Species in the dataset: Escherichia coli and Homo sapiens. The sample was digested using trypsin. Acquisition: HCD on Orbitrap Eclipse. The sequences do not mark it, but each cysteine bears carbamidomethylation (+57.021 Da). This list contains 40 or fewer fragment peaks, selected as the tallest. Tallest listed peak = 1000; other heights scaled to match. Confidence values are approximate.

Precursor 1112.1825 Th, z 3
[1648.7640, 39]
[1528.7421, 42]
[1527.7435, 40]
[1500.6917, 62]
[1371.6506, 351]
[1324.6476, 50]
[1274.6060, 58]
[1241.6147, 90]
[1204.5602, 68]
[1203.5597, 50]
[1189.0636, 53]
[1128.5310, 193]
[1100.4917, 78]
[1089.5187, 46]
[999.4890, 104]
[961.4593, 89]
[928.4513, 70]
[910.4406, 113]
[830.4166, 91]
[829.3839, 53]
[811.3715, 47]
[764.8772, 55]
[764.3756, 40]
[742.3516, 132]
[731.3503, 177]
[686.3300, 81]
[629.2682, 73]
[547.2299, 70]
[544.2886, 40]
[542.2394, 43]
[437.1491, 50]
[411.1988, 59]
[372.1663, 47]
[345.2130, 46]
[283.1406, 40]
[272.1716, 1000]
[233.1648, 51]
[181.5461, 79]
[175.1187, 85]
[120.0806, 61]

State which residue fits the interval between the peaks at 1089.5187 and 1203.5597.
Observed difference: 114.0410. Matching residue: asparagine (N). Residue mass: 114.0429.

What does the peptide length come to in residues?
Residues: 28.

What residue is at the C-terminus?
R (arginine).

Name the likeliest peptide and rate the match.
AYHEQLSVAEITNACFEPANQMVK[Propionyl]CDPR
Certainty: 90%

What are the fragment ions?
m/z 272.1716: y2
m/z 1371.6506: y11
m/z 1128.5310: b10
m/z 731.3503: y5
m/z 742.3516: b6
m/z 910.4406: b8-H2O
m/z 999.4890: b9
m/z 830.4166: y6
m/z 1241.6147: b11
m/z 961.4593: y7
m/z 175.1187: y1
m/z 686.3300: y11²⁺
m/z 629.2682: b5
m/z 547.2299: y4
m/z 928.4513: b8
m/z 1204.5602: y9 M+1
m/z 1500.6917: y12
m/z 120.0806: imm F
m/z 411.1988: int PANQ
m/z 1274.6060: y10
m/z 764.8772: b14²⁺ M+1
m/z 829.3839: b7
m/z 437.1491: int CFE
m/z 1324.6476: b12-H2O
m/z 1203.5597: y9
m/z 811.3715: b7-H2O
m/z 372.1663: b3
m/z 1089.5187: y8
m/z 542.2394: int PANQM
m/z 1528.7421: b14 M+1
m/z 764.3756: b14²⁺
m/z 1527.7435: b14
m/z 283.1406: int PAN

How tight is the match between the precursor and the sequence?
The calculated m/z equals 1112.1812; accordingly, the error equals +1.2 ppm.

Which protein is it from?
Tubulin alpha-1A chain (TUBA1A, Q71U36, Homo sapiens), residues 281 to 308; number of other genes with the same peptide: 4.